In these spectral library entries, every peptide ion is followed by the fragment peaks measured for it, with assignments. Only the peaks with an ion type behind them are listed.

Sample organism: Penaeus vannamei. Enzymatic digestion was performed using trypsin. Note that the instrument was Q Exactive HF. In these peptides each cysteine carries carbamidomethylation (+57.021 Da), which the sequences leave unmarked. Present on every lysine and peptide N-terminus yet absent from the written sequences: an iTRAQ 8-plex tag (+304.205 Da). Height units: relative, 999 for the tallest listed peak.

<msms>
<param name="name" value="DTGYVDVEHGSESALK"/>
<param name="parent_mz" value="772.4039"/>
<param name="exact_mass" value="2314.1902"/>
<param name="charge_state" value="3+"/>
<Mz>110.071 451.312 955.456 305.207 420.233 1183.570 995.557 136.075 741.361 578.299 564.395 566.811 1054.533 722.463 938.526</Mz>
<rel>999 616 406 383 381 269 234 229 203 146 145 141 139 126 119</rel>
<ann>"imm(H)" "y1" "b6" "intact tag" "b1" "b8" "y7" "imm(Y)" "b4" "b3" "y2" "y8++" "b7" "y4" "y6"</ann>
</msms>
Reliability: very strong, 99%

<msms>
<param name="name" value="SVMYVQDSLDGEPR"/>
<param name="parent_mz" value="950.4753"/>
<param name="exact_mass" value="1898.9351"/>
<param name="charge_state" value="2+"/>
<Mz>272.171 458.235 392.240 175.119 773.383 622.350 255.144 491.309 785.415 1410.630 1409.634 463.313 1278.601 136.075 884.479 1115.529 1508.700 1127.560 888.405</Mz>
<rel>999 830 400 326 324 249 237 229 204 143 137 127 116 110 93 87 83 78 74</rel>
<ann>"y2" "y4" "b1" "y1" "y7" "b3" "y2-NH3" "b2" "b4" "y12 isotope" "y12" "a2" "y11" "imm(Y)" "b5" "y10" "y13" "b7" "y8"</ann>
</msms>
Reliability: very strong, 99%

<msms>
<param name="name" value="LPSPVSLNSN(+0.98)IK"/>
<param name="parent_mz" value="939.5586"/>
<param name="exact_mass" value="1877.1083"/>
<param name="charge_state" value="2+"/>
<Mz>418.291 1460.822 451.313 564.397 390.296 880.497 1276.742 1080.612 766.462 602.374 157.097 679.430 638.876 993.582 284.160 1314.718 266.149 381.214 1443.797 584.368 1363.770 798.496 574.385 167.081 1112.642 185.092 1442.801 998.606 885.535</Mz>
<rel>999 238 205 194 182 75 68 56 51 49 43 39 33 31 31 29 29 24 22 22 21 17 17 16 16 15 15 14 13</rel>
<ann>"b1" "y11" "y1" "y2" "a1" "y5" "y9" "y7" "y4" "b3" "internal PS-CO" "y3" "y9++" "y6" "internal SPV" "b10" "internal SPV-H2O" "internal PSPV" "y11-NH3" "b3-H2O" "y10" "b5" "a3" "internal PS-H2O" "b8" "internal PS" "y11-H2O" "b7" "b6"</ann>
</msms>
Reliability: very strong, 98%

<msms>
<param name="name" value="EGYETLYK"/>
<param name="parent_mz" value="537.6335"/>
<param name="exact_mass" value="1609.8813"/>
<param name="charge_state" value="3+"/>
<Mz>451.315 136.076 614.379 305.209 491.274 783.381 866.418 654.333 434.254 102.055 884.427 626.341</Mz>
<rel>999 881 578 329 294 285 278 275 268 193 192 102</rel>
<ann>"y1" "imm(Y)" "y2" "intact tag" "b2" "b4" "b5-H2O" "b3" "b1" "imm(E)" "b5" "a3"</ann>
</msms>
Reliability: very strong, 99%